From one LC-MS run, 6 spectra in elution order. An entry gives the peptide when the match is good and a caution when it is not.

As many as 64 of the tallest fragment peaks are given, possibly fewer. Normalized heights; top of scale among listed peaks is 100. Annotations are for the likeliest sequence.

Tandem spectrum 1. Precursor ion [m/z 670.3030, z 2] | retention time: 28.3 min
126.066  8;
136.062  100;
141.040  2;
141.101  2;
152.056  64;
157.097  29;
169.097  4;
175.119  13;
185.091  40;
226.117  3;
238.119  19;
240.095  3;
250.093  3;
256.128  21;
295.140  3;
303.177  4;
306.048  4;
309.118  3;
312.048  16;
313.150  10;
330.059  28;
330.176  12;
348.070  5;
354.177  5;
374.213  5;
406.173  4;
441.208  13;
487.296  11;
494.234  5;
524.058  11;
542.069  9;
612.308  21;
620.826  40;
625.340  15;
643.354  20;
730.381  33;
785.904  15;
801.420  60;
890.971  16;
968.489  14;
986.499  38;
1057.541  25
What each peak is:
y1	175.119
y2	303.177
y3	374.213
y4	487.296
b2	185.091
b3	256.128
b4	313.150
b5	441.208
y6-H3PO4	643.354
y7-H3PO4	730.381
y7-NH3^2+	406.173
y8-H3PO4	801.420
y10-H3PO4	986.499
y11-H3PO4	1057.541
b3-H2O	238.119
b4-H2O	295.140
b6-H2O	494.234
a2	157.097
internal PA-CO	141.101
internal PA	169.097
internal PAG	226.117
internal PAGQ	354.177
Putative peptide: SPAGQASS(+79.97)SLAQR
P(correct): 0.60
Could also be: SPAGQASSS(+79.97)LAQR, probability 0.25; SPAGQAS(+79.97)SSLAQR, probability 0.15
Too few site-determining ions to place the modification firmly.
Protein's organism: Homo sapiens

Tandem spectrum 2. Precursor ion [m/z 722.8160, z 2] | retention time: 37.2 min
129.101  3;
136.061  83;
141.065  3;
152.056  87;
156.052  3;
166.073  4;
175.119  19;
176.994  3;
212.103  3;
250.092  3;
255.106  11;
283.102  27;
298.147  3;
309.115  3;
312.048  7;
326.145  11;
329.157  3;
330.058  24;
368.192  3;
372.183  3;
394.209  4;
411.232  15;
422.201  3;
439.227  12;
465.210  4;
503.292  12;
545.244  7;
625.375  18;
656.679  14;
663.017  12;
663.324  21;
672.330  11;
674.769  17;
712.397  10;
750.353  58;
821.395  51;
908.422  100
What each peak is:
y1	175.119
y5	503.292
y6	663.324
y7	750.353
y8	821.395
y9	908.422
b3-H3PO4	212.103
b4-H3PO4	326.145
b5-H3PO4	439.227
Putative peptide: AT(+79.97)GNLSASC(+57.02)GSALR
P(correct): 0.99
Mods: phosphorylation on T2 and carbamidomethylation on C9
Theoretical neutral mass: 1443.6177 Da
Mass error: -0.2 ppm
Matched intensity: 43%
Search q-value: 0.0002
Protein's organism: Homo sapiens

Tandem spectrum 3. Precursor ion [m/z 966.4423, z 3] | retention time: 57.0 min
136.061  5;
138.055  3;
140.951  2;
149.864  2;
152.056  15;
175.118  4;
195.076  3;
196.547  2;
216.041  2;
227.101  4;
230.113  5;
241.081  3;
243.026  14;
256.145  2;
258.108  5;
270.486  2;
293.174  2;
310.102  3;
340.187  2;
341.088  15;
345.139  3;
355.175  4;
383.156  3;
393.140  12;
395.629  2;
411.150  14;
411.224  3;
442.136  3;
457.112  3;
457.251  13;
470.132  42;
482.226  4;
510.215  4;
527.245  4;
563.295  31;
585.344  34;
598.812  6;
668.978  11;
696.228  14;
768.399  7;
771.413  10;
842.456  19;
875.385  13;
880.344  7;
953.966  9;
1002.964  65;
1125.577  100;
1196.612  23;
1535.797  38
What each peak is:
y1	175.118
y4	457.251
y5	585.344
y5^2+	293.174
y7	771.413
y8	842.456
y10	1125.577
y10^2+	563.295
y11	1196.612
y11^2+	598.812
y14	1535.797
y14^2+	768.399
y17^2+	1002.964
b2	258.108
b3	345.139
b2-NH3	241.081
b5-H2O	527.245
b8-H2O	875.385
a2	230.113
internal EP	227.101
internal PEL	340.187
internal PY(+79.97)	341.088
internal APW	355.175
internal PELA	411.224
internal PY(+79.97)E	470.132
internal PY(+79.97)EPE	696.228
Imm-Y(ph)	216.041
Putative peptide: QESTVSFNPY(+79.97)EPELAPWAADKGPQR
P(correct): 0.80

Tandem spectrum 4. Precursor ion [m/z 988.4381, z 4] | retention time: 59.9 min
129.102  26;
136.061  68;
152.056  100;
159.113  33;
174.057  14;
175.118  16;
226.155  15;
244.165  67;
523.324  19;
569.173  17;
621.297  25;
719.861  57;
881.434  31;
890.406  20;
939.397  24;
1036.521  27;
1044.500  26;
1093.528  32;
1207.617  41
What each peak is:
y1	175.118
y10	1036.521
y14^2+	719.861
b1	174.057
Putative peptide: (+42.01)-MESADFY(+79.97)EAEPRPPMSSHLQSPPHAPSSAAFGFPR
P(correct): 0.25
Could also be: (+42.01)-MESADFYEAEPRPPMSSHLQS(+79.97)PPHAPSSAAFGFPR, probability 0.20; (+42.01)-MES(+79.97)ADFYEAEPRPPMSSHLQSPPHAPSSAAFGFPR, probability 0.05; (+42.01)-MESADFYEAEPRPPMSS(+79.97)HLQSPPHAPSSAAFGFPR, probability 0.05
Too few site-determining ions to place the modification firmly.

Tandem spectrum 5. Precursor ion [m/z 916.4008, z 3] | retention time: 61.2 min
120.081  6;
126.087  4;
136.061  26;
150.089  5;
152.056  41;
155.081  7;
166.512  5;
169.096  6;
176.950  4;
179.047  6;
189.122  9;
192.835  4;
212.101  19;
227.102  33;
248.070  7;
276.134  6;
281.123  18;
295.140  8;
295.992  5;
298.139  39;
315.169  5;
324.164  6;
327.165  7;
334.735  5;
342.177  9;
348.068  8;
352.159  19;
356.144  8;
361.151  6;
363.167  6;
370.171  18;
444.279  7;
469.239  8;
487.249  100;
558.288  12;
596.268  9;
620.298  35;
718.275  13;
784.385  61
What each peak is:
y2	189.122
y6	487.249
y7	558.288
y9	784.385
b2	276.134
b3	363.167
y4-H2O	315.169
y6-H2O	469.239
internal PGG	212.101
internal EPA	298.139
internal PEE	356.144
internal SC(+57.02)L	361.151
internal PGGSA	370.171
internal PES(+79.97)PQV	718.275
Imm-F	120.081
Putative peptide: FQSC(+57.02)LSPEEPAPES(+79.97)PQVPEAPGGSAV
P(correct): 0.40
Could also be: FQSC(+57.02)LS(+79.97)PEEPAPESPQVPEAPGGSAV, probability 0.15
Too few site-determining ions to place the modification firmly.

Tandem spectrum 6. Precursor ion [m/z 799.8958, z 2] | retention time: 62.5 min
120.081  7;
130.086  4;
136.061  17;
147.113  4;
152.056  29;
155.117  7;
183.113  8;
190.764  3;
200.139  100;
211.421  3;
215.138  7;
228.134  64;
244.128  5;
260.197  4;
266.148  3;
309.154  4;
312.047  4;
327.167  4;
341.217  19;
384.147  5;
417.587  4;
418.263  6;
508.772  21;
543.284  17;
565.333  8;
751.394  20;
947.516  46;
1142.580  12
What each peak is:
y1	147.113
y2	260.197
y4	418.263
y5	565.333
y7	751.394
y9	947.516
b2	228.134
b3	341.217
y1-NH3	130.086
y10-H3PO4^2+	508.772
a2	200.139
Imm-F	120.081
Putative peptide: NIIGSS(+79.97)PVADFSAIK
P(correct): 0.95
Mods: phosphorylation on S6
Theoretical neutral mass: 1597.7753 Da
Mass error: +1.1 ppm
Matched intensity: 70%
Protein's organism: Homo sapiens

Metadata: Material from Homo sapiens was analysed. Urea lysis, trypsin digestion, Oasis HLB desalting, TiO2 phosphopeptide enrichment; LC-MS/MS on Dionex UltiMate 3000 with Q Exactive Plus, 60 min gradient, data-dependent HCD acquisition. Conditions of this sample: material: cancer cell line. Protein cleavage by trypsin. Spectra from Q Exactive Plus.